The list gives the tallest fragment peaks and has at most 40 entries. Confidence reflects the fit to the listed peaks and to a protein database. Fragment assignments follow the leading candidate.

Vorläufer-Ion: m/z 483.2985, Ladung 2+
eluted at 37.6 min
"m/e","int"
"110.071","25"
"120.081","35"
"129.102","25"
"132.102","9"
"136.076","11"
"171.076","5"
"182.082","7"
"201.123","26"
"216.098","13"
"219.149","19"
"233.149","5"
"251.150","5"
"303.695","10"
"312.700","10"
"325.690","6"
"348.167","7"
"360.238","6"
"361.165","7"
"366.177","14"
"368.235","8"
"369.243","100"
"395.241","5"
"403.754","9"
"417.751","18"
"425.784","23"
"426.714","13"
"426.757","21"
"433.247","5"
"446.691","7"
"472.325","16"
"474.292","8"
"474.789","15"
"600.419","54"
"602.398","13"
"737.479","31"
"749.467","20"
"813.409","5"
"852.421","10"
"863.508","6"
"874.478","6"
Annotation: 132.102 -> y1 +L | 472.325 -> y4 +RIA | 600.419 -> y5 +K | 737.479 -> y6 +H | 369.243 -> y6 2+ | 425.784 -> y7 2+ +I | 366.177 -> b3 +DIH | 325.690 -> b5 2+ +KR | 417.751 -> b7 2+ +IA | 348.167 -> b3-H2O | 201.123 -> a2 | 474.292 -> parent-H2O 2+ | 474.789 -> parent-NH3 2+ | 251.150 -> IH internal | 110.071 -> Imm-H
Candidate: DIHKRIAL (very strong)
Modifications: none | Chemical formula: C43H76N14O11 | Monoisotopic mass: 964.5818 Da | Explained intensity: 56%

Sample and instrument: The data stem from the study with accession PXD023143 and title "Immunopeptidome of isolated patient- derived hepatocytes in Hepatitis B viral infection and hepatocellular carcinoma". Material from Homo sapiens was analysed. Enzyme: none (no digestion step). Recorded with HCD fragmentation (instrument: Orbitrap Fusion Lumos).